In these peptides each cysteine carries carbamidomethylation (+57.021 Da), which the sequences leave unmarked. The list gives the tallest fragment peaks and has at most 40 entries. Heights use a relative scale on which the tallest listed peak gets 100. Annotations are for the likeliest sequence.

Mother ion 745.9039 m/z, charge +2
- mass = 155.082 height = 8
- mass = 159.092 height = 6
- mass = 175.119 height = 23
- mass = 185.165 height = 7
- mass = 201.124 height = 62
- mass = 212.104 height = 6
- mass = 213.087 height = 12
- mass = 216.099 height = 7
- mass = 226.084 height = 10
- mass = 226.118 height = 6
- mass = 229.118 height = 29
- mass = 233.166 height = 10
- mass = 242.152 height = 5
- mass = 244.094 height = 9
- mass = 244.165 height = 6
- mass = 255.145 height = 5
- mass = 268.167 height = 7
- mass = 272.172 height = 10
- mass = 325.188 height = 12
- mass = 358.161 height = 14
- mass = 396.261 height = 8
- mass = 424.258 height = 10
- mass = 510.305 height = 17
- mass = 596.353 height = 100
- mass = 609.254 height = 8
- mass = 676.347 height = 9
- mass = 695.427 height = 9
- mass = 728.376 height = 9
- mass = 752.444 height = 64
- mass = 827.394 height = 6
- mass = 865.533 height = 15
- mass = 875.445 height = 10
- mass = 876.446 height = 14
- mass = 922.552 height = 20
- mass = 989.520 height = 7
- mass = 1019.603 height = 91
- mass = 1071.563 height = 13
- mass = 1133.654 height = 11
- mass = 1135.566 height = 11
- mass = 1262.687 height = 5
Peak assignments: {"175.119": "y1 +R", "272.172": "y2 +P", "596.353": "y6", "695.427": "y7 +V", "752.444": "y8 +G", "865.533": "y9 +L", "922.552": "y10 +G", "1019.603": "y11 +P", "510.305": "y11²⁺", "1133.654": "y12 +N", "1262.687": "y13 +E", "229.118": "b2 +DI", "358.161": "b3 +E", "255.145": "y2-NH3", "609.254": "b6-NH3", "201.124": "a2", "155.082": "int PG", "212.104": "int NP", "216.099": "int EN-CO", "226.084": "int EN-H2O", "244.094": "int EN", "268.167": "int PGL", "325.188": "int PGLG", "424.258": "int PGLGV"}
Peptide matches:
  DIENPGLGVPGGLPR, 99%
Modified residues: none; Calculated monoisotopic mass: 1489.7889 Da; Precursor error: +2.9 ppm; Matched intensity: 80%; Protein match: Proteasome inhibitor PI31 subunit (101736771, A0A8R1WJR8); Neutral mass: 1489.793 Da

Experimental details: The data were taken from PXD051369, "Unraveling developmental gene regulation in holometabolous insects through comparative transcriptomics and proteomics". Origin (species): Bombyx mori. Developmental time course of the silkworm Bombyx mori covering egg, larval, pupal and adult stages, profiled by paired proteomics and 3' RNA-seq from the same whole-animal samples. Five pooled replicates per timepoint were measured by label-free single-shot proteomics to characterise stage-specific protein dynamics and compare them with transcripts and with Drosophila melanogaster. Conditions of this sample: material: whole animal; time: pupa, day 3 post-pupation; stage: pupa. The protease here was trypsin. Acquisition: HCD on Orbitrap Exploris 480.